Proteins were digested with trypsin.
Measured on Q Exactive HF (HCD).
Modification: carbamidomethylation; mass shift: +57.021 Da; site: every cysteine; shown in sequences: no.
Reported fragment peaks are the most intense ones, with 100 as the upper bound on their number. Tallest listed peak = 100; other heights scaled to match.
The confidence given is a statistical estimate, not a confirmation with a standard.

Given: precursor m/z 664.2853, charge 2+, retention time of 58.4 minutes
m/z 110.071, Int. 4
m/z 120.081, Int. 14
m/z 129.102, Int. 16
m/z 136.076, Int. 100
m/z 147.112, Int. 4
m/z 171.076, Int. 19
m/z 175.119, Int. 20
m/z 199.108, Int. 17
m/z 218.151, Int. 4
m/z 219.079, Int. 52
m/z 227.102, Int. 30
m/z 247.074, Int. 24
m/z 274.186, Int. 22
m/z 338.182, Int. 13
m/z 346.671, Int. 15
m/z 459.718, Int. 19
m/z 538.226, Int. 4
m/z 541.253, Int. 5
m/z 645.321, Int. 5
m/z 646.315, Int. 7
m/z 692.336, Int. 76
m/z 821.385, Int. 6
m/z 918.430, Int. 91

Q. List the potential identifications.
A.
#1 DMYPEPQEYR (confidence 99%)

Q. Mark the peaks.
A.
mz,ion
175.119,y1
338.182,y2
692.336,y5
346.671,y5(2+)
821.385,y6
918.430,y7
459.718,y7(2+)
541.253,y8(2+)
247.074,b2
219.079,a2
199.108,int(PE-CO)
227.102,int(PE)
136.076,Imm-Y

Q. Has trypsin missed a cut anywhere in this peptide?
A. No missed sites.

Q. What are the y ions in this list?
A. y1, y2, y5, y6, y7 and y8.

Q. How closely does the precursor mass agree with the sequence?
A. Error in ppm: +0.7 (calculated m/z 664.2848).